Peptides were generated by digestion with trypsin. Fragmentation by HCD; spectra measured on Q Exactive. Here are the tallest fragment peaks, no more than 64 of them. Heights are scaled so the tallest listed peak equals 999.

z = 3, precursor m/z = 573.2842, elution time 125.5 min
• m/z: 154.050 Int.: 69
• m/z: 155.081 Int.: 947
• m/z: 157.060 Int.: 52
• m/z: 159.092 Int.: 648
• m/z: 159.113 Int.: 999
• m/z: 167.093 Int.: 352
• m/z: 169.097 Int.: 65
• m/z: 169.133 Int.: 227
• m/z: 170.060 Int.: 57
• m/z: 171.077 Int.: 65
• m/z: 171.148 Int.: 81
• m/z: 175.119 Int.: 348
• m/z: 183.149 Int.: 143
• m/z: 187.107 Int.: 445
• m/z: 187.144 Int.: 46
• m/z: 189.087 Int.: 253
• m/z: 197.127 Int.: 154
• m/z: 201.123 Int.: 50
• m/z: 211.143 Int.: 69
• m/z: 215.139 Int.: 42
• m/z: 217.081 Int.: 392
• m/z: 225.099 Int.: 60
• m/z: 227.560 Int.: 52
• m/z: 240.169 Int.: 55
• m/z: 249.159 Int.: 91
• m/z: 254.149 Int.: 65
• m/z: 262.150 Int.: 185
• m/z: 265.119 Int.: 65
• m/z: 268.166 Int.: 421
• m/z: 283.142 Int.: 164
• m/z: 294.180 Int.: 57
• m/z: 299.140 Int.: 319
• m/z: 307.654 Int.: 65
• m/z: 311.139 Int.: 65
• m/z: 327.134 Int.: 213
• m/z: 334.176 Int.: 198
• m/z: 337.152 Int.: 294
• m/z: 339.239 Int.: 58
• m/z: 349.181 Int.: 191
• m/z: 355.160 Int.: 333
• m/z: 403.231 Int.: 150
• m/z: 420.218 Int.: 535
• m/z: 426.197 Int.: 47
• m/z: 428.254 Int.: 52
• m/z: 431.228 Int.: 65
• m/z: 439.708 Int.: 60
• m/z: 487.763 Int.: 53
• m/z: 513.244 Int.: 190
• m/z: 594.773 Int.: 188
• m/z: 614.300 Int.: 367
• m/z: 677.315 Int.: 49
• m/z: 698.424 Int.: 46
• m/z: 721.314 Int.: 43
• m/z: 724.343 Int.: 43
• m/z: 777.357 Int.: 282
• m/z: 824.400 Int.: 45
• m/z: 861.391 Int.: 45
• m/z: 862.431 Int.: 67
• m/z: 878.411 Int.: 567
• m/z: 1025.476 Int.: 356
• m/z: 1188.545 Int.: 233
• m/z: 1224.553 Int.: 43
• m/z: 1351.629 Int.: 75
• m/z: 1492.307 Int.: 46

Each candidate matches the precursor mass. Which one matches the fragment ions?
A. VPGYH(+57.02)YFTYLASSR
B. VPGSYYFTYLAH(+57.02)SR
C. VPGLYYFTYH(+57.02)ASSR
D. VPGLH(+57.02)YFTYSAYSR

C, peptide VPGLYYFTYH(+57.02)ASSR.

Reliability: 90%
Peaks accounted for: 169.133: a2; 175.119: y1; 197.127: b2; 254.149: b3; 262.150: y2; 268.166: int PGL; 299.140: y5-NH3++; 307.654: y5++; 334.176: int GLY; 349.181: y3; 420.218: y4; 431.228: int PGLY; 439.708: y7++; 513.244: y8++; 594.773: y9++; 614.300: y5; 724.343: y11-NH3++; 777.357: y6; 861.391: y7-NH3; 878.411: y7; 1025.476: y8; 1188.545: y9